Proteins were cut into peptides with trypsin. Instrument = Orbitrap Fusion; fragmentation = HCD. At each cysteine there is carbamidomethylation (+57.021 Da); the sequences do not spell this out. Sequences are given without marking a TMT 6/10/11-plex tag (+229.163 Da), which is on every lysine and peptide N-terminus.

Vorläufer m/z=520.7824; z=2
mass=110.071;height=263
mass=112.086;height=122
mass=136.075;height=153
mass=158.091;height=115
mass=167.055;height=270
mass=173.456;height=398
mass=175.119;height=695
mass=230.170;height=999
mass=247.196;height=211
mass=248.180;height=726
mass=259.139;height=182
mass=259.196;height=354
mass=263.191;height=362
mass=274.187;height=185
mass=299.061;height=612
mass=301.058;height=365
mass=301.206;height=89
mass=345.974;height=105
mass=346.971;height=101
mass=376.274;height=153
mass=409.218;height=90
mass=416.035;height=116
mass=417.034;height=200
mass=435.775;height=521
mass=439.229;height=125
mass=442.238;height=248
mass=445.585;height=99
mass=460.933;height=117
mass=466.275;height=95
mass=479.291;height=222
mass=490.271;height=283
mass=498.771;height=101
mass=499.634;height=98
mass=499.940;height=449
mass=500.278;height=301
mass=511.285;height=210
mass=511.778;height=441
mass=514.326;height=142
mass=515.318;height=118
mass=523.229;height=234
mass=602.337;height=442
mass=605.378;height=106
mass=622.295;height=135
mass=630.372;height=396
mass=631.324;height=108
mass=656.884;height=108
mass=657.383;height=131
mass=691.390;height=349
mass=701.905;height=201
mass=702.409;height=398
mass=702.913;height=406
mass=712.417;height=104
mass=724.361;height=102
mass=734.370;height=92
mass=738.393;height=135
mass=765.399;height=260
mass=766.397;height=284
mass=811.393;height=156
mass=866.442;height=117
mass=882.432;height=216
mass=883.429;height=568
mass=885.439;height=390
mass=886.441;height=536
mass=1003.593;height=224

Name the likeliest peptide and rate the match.
SGVEYTR (0.90)

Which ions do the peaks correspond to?
175.119: y1 | 439.229: y3 | 724.361: y6 | 602.337: b4 | 765.399: b5 | 866.442: b6 | 158.091: y1-NH3 | 259.139: y2-NH3 | 511.778: precursor-H2O++ | 112.086: Imm-R-NH3 | 136.075: Imm-Y | 230.170: intact tag

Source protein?
Semaphorin-4A (SEMA4A, Q9H3S1), residues 411 to 417.

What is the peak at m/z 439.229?
m/z 439.229 is identified as y3, representing the last 3 residues (YTR), charge 1+.

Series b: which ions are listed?
b4, b5 and b6.